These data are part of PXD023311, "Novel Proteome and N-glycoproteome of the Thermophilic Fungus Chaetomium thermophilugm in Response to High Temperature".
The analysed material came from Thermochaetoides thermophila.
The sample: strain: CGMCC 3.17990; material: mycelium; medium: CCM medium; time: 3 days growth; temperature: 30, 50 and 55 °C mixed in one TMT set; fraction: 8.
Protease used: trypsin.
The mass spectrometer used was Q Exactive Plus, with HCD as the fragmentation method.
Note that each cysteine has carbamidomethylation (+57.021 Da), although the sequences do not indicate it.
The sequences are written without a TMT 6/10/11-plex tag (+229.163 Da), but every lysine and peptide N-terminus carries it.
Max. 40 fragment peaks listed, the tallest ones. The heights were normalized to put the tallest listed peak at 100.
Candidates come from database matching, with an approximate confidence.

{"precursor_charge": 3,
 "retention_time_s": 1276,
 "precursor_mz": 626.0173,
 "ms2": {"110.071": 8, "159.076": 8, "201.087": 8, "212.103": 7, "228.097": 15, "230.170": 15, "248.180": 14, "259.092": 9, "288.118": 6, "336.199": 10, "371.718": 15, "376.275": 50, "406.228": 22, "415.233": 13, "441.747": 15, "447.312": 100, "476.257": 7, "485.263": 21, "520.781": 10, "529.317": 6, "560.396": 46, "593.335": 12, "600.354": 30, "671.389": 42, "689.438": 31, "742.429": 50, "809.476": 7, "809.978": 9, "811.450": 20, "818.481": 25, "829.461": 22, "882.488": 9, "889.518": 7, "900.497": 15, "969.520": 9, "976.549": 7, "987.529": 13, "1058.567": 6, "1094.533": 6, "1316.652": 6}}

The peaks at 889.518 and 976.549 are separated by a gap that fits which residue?
They sit 87.031 apart, and that matches serine (S) (residue mass 87.032).

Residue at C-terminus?
Lysine, symbol K.

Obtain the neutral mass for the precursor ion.
First m/z − 1.00728, then × 3: 1875.030 Da.

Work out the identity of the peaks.
y1 376.275
y2 447.312
y3 560.396
y4 689.438
y5 818.481
y6 889.518
y7 976.549
b3 529.317
b4 600.354
b5 671.389
b6 742.429
b7 829.461
b8 900.497
b9 987.529
b10 1058.567
b12 1316.652
b7-18 811.450
b8-18 882.488
b9-18 969.520
internal AS 159.076
internal AE 201.087
internal EE 259.092
internal SAE 288.118
cleaved tag 230.170

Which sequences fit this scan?
ELGAAASASAEEIAK - 0.99

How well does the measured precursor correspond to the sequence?
The mass error is -2.9 ppm, as the calculated m/z is 626.0191.

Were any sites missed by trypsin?
None present.

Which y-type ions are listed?
y1, y2, y3, y4, y5, y6 and y7.

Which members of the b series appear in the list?
b3, b4, b5, b6, b7, b8, b9, b10 and b12.